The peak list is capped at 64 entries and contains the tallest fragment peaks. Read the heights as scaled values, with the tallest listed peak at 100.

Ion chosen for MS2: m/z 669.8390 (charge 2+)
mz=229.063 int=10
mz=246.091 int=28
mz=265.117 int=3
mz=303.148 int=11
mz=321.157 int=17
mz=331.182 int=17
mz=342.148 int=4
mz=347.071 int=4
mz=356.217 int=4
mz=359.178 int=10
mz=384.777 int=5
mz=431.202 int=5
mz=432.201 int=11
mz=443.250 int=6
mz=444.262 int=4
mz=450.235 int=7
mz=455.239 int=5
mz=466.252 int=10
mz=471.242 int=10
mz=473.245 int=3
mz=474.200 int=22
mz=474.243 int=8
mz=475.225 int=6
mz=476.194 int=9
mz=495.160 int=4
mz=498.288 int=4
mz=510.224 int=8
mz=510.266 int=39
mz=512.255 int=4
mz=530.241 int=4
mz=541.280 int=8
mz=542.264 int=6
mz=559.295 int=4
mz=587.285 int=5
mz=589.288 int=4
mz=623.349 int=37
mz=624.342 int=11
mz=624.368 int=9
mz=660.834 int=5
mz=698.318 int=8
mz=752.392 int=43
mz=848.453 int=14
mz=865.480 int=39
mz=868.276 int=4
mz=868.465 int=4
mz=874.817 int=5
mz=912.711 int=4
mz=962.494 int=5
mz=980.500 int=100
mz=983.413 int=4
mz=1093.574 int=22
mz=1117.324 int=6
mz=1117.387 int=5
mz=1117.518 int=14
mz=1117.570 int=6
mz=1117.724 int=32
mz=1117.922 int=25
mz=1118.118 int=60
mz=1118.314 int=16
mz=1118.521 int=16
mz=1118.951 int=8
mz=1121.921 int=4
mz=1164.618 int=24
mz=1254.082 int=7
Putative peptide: [+43.0058]-MALDIEIATYR [0.80] or something else [0.20]
Peak assignments: 510.266 [y4], 623.349 [y5], 752.392 [y6], 865.480 [y7], 980.500 [y8], 1093.574 [y9], 1164.618 [y10], 246.091 [b2], 359.178 [b3], 474.200 [b4], 587.285 [b5], 321.157 [y2-NH3], 848.453 [y7-NH3], 962.494 [y8-H2O], 698.318 [b6-H2O], 331.182 [a3], 660.834 [p-H2O²⁺], 265.117 [internal-TY], 356.217 [internal-IEI], 471.242 [internal-LDIE]

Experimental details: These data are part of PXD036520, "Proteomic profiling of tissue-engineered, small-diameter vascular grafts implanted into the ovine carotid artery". The material is from Ovis aries. Proteins were subjected to digestion with trypsin. Instrument | timsTOF Pro.